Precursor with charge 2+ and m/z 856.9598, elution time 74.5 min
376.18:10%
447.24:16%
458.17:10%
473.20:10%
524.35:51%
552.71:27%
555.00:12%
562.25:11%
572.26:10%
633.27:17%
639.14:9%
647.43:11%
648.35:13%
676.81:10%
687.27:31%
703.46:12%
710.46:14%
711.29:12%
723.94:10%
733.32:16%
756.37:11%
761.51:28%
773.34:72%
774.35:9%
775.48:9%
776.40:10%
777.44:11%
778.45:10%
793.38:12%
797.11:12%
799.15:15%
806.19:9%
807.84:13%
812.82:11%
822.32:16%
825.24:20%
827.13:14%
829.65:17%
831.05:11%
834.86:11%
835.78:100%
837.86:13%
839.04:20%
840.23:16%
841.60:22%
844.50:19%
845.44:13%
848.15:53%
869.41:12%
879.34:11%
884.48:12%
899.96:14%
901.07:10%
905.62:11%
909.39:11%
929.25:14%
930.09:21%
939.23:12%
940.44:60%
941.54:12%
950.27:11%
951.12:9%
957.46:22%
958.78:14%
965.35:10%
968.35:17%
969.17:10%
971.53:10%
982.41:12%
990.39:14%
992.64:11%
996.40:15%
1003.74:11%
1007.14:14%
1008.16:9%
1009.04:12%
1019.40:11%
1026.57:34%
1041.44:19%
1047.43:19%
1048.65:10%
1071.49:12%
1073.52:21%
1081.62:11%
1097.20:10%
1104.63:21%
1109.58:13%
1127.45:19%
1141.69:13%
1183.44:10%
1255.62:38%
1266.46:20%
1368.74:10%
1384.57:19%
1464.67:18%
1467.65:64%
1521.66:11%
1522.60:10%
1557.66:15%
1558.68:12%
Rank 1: [TMT6plex]-VNSAGDAIGLQPDAR 90%
Elemental formula: C69[13C]4H122N21[15N]O25; Calculated mass: 1711.9056 Da; Precursor error: -0.3 ppm; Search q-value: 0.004; Precursor neutral mass: 1711.905 Da
Marked peaks: 458.17 = y4, 756.37 = y7, 869.41 = y8, 940.44 = y9, 1183.44 = y12, 1384.57 = y14, 773.34 = b6, 957.46 = b8, 1255.62 = b11, 1467.65 = b13, 1109.58 = b10-H2O, 1521.66 = b14-NH3, 848.15 = p-H2O++, 774.35 = b6 13C, 941.54 = y9 13C, 1522.60 = b14-NH3 13C

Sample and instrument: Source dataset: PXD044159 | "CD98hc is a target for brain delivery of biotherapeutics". The analysed material came from Homo sapiens. The proteins were cleaved with trypsin. Spectra were recorded on Orbitrap Fusion using CID fragmentation. Expect fragment mass errors of up to 0.5 m/z.